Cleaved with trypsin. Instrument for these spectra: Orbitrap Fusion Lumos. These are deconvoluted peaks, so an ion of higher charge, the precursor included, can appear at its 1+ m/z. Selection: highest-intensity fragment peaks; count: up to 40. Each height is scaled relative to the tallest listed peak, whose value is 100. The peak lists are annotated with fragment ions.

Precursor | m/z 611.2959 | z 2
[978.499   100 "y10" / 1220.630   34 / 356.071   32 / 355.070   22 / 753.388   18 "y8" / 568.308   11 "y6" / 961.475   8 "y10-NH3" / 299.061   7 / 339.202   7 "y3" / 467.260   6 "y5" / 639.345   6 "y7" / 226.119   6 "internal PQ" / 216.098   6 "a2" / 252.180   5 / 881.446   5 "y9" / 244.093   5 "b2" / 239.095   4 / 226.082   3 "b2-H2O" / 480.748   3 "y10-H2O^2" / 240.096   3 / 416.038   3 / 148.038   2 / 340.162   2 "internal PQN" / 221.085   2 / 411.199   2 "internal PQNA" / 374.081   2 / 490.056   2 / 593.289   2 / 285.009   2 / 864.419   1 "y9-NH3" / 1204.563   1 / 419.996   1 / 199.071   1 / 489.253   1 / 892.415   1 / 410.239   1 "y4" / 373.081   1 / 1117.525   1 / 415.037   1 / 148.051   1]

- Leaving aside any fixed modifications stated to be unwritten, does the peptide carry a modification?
  Yes. Modification(s): a heavy SILAC label on R12.

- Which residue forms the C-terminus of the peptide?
  Arginine (R).

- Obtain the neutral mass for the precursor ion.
  Using (m/z − 1.00728) × 2, the mass is 1220.577 Da.

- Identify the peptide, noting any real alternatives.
  NEPQNATGAPGR(+10) [confident]

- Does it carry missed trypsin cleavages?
  No site was missed.

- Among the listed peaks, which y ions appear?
  y3, y4, y5, y6, y7, y8, y9 and y10.